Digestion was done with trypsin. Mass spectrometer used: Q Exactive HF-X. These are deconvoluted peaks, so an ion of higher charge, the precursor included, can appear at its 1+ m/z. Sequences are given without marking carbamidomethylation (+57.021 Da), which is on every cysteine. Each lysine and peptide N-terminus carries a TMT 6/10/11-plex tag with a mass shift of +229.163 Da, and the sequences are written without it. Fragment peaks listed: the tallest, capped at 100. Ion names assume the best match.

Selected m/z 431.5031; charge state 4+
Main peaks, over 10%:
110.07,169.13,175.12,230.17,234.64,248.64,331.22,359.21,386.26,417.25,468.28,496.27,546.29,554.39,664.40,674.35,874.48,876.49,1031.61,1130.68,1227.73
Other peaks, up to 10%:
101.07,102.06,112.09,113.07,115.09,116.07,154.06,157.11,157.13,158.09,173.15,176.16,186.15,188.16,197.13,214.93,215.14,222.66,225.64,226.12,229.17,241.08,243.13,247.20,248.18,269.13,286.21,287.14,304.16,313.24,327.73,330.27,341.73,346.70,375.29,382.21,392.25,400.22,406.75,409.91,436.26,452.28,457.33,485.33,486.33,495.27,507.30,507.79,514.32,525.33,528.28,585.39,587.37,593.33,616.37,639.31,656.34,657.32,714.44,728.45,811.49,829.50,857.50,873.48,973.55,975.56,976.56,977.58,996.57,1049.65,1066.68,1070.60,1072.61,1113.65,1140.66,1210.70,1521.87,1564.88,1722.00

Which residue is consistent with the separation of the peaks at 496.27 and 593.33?
The gap comes to 97.06. The residue that fits is proline (P), residue mass 97.05.

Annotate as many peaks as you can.
ion	m/z
immonium Q	101.07
immonium E	102.06
immonium H	110.07
immonium R-NH3	112.09
y1-H2O	157.11
y1-NH3	158.09
int PV-CO	169.13
y1	175.12
int PV	197.13
int EL-CO	215.14
cleaved tag	230.17
int EL	243.13
b2^2	248.64
y2-NH3	287.14
y2	304.16
a1	331.22
b4^2	346.70
b1	359.21
y3-NH3	400.22
y8^3	409.91
y3	417.25
b7^3	436.26
int VK	457.33
a2	468.28
int KQ	486.33
b2	496.27
y6-H2O^2	507.30
y6-NH3^2	507.79
b5^2	525.33
y4-H2O	528.28
y4	546.29
int PVK	554.39
int VKQ	585.39
b3	593.33
y5-H2O	656.34
y5-NH3	657.32
y5	674.35
int VKQE	714.44
int KQEL	728.45
int PVKQE	811.49
y6	1031.61
b5	1049.65
y7-NH3	1113.65
y7	1130.68
y8-NH3	1210.70
y8	1227.73

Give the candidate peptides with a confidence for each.
EHPVKQELER
Reliability: confident

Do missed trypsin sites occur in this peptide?
Uncut after K5; total 1.

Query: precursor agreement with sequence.
The error is +0.2 ppm, given a calculated m/z of 431.5030.

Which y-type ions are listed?
y1, y2, y3, y4, y5, y6, y7 and y8.

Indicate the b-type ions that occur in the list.
b1, b2, b3, b4, b5 and b7.